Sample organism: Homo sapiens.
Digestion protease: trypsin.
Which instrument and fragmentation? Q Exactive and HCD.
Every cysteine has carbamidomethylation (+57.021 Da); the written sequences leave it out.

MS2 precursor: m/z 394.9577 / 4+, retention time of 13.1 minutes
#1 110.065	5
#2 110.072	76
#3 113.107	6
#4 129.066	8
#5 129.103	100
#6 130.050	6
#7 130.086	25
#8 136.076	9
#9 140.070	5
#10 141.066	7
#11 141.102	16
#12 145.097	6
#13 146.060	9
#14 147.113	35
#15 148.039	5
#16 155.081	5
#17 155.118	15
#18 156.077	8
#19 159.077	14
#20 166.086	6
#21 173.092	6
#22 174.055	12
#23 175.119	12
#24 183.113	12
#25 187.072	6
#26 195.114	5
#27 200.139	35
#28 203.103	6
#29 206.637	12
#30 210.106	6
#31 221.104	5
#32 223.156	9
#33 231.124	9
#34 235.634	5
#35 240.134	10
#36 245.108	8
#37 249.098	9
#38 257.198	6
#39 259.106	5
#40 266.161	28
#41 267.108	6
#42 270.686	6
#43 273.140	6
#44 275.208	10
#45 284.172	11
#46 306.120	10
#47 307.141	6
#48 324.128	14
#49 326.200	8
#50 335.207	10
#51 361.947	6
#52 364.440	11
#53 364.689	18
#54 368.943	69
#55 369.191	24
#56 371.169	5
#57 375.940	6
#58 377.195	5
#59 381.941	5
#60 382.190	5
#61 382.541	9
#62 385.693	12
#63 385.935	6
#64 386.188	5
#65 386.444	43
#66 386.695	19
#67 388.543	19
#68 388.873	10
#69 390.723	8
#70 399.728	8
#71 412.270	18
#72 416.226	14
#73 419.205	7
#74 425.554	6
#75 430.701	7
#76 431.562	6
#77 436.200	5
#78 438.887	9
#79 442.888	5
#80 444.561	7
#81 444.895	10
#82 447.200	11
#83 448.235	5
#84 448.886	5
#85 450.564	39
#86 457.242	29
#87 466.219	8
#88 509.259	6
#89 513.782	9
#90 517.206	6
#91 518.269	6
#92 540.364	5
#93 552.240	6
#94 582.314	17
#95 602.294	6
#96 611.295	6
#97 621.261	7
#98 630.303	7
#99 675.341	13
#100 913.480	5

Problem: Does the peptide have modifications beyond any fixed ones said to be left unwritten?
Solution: Negative.

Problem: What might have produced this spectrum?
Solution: NLGEHIDEEKHKK
P(correct): 0.99

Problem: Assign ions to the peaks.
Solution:
110.072 → Imm-H
129.103 → y1-H2O
130.086 → y1-NH3
147.113 → y1
200.139 → a2
206.637 → y3^2
257.198 → y2-H2O
270.686 → y4^2
275.208 → y2
326.200 → y5-H2O^2
335.207 → y5^2
388.543 → y9^3
390.723 → y6-H2O^2
399.728 → y6^2
412.270 → y3
431.562 → y10^3
448.235 → y7-H2O^2
450.564 → y11^3
457.242 → y7^2
513.782 → y8^2
540.364 → y4
582.314 → y9^2
675.341 → y11^2
913.480 → y7

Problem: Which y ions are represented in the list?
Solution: y1, y2, y3, y4, y5, y6, y7, y8, y9, y10 and y11.

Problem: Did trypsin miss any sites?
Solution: The peptide has 2, after K10 and K12.